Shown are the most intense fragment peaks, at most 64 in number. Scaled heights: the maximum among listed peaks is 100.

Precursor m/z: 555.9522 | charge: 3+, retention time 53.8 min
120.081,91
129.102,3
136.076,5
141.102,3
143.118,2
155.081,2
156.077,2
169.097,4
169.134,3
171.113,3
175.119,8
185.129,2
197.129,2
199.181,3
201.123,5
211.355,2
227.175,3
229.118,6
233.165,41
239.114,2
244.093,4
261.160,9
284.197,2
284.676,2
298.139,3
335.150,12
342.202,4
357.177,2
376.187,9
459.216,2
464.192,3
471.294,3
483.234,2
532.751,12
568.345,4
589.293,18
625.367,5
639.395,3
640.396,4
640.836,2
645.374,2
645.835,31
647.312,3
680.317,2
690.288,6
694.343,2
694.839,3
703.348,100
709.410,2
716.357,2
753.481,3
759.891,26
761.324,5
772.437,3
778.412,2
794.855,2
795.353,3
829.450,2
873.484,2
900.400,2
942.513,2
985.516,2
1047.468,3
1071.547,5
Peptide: FLDLLFRAPEEC[Carbamidomethyl]R, probability 0.99
Chemical formula: C75H116N20O21S | Theoretical neutral mass: 1664.8345 Da | Error: +0.2 ppm | Matched intensity: 81% | Protein match: Stress-induced protein (H16_A0952, Q0KD24) | Organism: Cupriavidus necator | Precursor neutral mass: 1664.835 Da | Residues the ladder does not order: P9-E10
Marked peaks: 120.08: immonium F; 141.10: AP-CO internal; 169.10: AP internal; 175.12: y1+; 199.18: LL-CO internal; 201.12: LD-CO internal; 227.18: LL internal; 229.12: LD internal; 233.17: a2+; 261.16: b2+; 298.14: APE internal; 335.15: y2+; 342.20: LDL internal; 376.19: b3+; 459.22: y7++; 464.19: y3+; 532.75: y8++; 589.29: y9++; 645.84: y10++; 690.29: y5+; 694.34: y11-H2O++; 694.84: y11-NH3++; 703.35: y11++; 759.89: y12++; 761.32: y6+; 900.40: y7-NH3+; 1047.47: y8-NH3+

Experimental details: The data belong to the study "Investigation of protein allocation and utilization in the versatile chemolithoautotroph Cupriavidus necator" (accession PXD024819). Biological source: Cupriavidus necator H16. The sample: strain: H16 (DSM 428); genome: GCA_000009285.2; material: whole cells; setting: chemostat steady state; medium: minimal medium, ammonium limitation (fructose carbon source); dilution rate: 0.20 per hour. Peptides were produced with trypsin as the protease. Spectra were acquired by HCD fragmentation; the instrument was Q Exactive HF.